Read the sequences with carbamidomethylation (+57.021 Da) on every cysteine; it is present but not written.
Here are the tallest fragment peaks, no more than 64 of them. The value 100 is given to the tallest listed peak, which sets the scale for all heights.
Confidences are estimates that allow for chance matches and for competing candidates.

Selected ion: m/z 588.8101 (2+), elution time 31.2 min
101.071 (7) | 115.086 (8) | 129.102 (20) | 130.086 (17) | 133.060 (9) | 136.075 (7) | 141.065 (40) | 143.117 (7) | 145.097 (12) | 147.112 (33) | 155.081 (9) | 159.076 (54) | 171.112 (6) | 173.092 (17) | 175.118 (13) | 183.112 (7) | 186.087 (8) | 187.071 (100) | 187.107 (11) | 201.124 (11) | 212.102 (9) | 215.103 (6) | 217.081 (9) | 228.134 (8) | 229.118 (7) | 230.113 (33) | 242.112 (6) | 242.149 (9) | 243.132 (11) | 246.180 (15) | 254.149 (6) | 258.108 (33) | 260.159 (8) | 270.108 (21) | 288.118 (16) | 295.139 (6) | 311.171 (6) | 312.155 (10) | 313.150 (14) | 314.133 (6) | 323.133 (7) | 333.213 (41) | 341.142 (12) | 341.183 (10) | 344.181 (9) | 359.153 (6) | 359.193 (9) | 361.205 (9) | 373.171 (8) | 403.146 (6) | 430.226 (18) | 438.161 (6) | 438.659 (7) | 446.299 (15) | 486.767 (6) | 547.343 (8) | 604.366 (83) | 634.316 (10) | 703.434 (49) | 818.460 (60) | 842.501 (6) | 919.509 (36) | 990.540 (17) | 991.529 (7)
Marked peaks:
m/z 147.11: y(1) +K
m/z 246.18: y(2) +V
m/z 333.21: y(3) +S
m/z 446.30: y(4) +I
m/z 547.34: y(5) +T
m/z 604.37: y(6) +G
m/z 703.43: y(7) +V
m/z 818.46: y(8) +D
m/z 919.51: y(9) +T
m/z 990.54: y(10) +A
m/z 187.07: b(2) +AD
m/z 258.11: b(3) +A
m/z 359.15: b(4) +T
m/z 129.10: y(1)-H2O
m/z 130.09: y(1)-NH3
m/z 486.77: y(10)-H2O²⁺
m/z 341.14: b(4)-H2O
m/z 159.08: a(2)
m/z 230.11: a(3)
m/z 145.10: internal AT-CO
m/z 155.08: internal AT-H2O
m/z 173.09: internal AT
m/z 183.11: internal IS-H2O
m/z 187.11: internal SV
m/z 201.12: internal IS
m/z 215.10: internal DV
m/z 217.08: internal TD
m/z 270.11: internal DAT-H2O
m/z 288.12: internal DAT
m/z 359.19: internal GTIS
m/z 373.17: internal TDVG
m/z 403.15: internal DATD
ID: ADATDVGTISVK
Reliability: confident
PTMs: none; Calculated mass: 1175.6034 Da; Error: +1.9 ppm; Bond coverage: 10 of 11; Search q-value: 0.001; Observed mass: 1175.606 Da

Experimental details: The digesting enzyme was trypsin. Acquired on Q Exactive HF-X.